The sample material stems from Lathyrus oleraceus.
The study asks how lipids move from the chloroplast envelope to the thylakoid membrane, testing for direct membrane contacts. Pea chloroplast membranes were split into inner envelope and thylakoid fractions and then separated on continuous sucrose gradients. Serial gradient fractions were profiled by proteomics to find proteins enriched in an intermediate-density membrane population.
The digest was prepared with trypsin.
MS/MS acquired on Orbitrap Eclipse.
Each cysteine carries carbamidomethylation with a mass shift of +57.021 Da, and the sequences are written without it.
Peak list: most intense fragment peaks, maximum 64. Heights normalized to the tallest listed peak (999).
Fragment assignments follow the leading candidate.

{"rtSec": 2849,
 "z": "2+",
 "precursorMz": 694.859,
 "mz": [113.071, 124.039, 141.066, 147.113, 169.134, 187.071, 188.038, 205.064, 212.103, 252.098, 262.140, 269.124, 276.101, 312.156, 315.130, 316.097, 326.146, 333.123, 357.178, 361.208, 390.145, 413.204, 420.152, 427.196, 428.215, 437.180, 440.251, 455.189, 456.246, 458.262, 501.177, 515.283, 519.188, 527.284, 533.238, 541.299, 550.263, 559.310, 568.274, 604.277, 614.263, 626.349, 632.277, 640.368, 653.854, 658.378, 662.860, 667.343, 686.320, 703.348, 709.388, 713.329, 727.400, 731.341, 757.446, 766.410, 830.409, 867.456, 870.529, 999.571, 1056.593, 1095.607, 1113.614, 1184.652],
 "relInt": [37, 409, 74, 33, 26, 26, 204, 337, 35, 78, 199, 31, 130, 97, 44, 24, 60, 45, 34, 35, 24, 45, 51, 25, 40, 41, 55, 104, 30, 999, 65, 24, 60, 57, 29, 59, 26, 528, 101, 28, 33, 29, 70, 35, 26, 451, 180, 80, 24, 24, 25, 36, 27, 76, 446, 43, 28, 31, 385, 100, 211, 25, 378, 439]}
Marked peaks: y1 +K = 147.113 | y2 +D = 262.140 | y3 +V = 361.208 | y4 +P = 458.262 | y5 +T = 559.310 | y6 +V = 658.378 | y7 +V = 757.446 | y8 +L = 870.529 | y9 +E = 999.571 | y10 +G = 1056.593 | y11 +G = 1113.614 | y12 +A = 1184.652 | b2 +GM[+15.9949] = 205.064 | b3 +A = 276.101 | b4 +G = 333.123 | b5 +G = 390.145 | b6 +E = 519.188 | b7 +L = 632.277 | b8 +V = 731.341 | b9 +V = 830.409 | y4-H2O = 440.251 | y5-H2O = 541.299 | y6-H2O = 640.368 | y11-H2O = 1095.607 | b2-CH4SO = 141.066 | b3-CH4SO = 212.103 | b4-CH4SO = 269.124 | b5-CH4SO = 326.146 | b6-CH4SO = 455.189 | b6-H2O = 501.177 | b7-CH4SO = 568.274 | b7-H2O = 614.263 | b8-CH4SO = 667.343 | b8-H2O = 713.329 | b9-CH4SO = 766.410 | b10-CH4SO = 867.456 | a7 = 604.277 | a8 = 703.348 | precursor-CH4SO 2+ = 662.860 | int(GE) = 187.071 | int(PVD) = 312.156 | int(AGGE) = 315.130 | int(GGEL) = 357.178 | int(TPVD) = 413.204
Top hit: GM[+15.9949]AGGELVVTPVDK, firm
Modified residues: oxidation on M2
Elemental formula: C59H101N15O21S
Intensity explained: 84%
From protein: glutamate synthase (ferredoxin) (KIW84_032656, A0A9D4XTP6)
Position in protein: 1430-1443
Order not shown by the fragments: G1-M2